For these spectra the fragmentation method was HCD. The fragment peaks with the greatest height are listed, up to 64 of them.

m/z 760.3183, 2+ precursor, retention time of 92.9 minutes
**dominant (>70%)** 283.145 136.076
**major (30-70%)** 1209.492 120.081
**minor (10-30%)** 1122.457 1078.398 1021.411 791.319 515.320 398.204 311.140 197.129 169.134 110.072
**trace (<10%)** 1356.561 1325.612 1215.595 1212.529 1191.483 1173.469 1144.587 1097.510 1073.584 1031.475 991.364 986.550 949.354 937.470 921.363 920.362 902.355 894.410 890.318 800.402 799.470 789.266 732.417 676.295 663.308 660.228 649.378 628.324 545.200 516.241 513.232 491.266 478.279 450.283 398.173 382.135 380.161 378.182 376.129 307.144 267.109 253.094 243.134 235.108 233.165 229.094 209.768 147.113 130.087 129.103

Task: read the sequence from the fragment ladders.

The 2+ precursor ion, m/z 760.3183, has neutral mass 1518.622 Da.

y-ion series, C-terminus onward, starting at 19.018 (water plus a proton):
y(n) 398.204: +379.186 = a gap that this step does not resolve
y(n) 513.232: +115.028 = D
y(n) 676.295: +163.063 = Y
y(n) 791.319: +115.024 = D
y(n) 920.362: +129.043 = E
y(n) 1021.411: +101.049 = T
y(n) 1122.457: +101.046 = T
y(n) 1209.492: +87.035 = S
y(n) 1356.561: +147.069 = F
MH+ exceeds the last y ion by 163.07, corresponding to Y

b series, N-terminal residue first, counted from a proton (1.007):
b2 311.140: +310.133 = a gap, perhaps F + Y
b3 398.173: +87.033 = S

What the steps support is YFSTTEDYD[379.186]; they leave the rest open.

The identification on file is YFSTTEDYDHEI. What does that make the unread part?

379.186 Da is HEI, whose residues add up to 379.186.
Its calculated mass is 1518.615 Da, and the precursor gives 1518.622.

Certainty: secure, 99%
What each peak is:
a2: 283.15
immonium Y: 136.08
immonium F: 120.08
y10: 1209.49
y3: 398.20
b2: 311.14
immonium H: 110.07
y8: 1021.41
y6: 791.32
y9: 1122.46
y5: 676.30
y4: 513.23
y10-18: 1191.48
y7: 920.36
int(HE): 267.11
int(DH): 253.09
int(YDHE): 545.20
int(FS): 235.11
y11: 1356.56
y7-18: 902.36
b3-18: 380.16
y2-18: 243.13
b3: 398.17
int(DHE): 382.14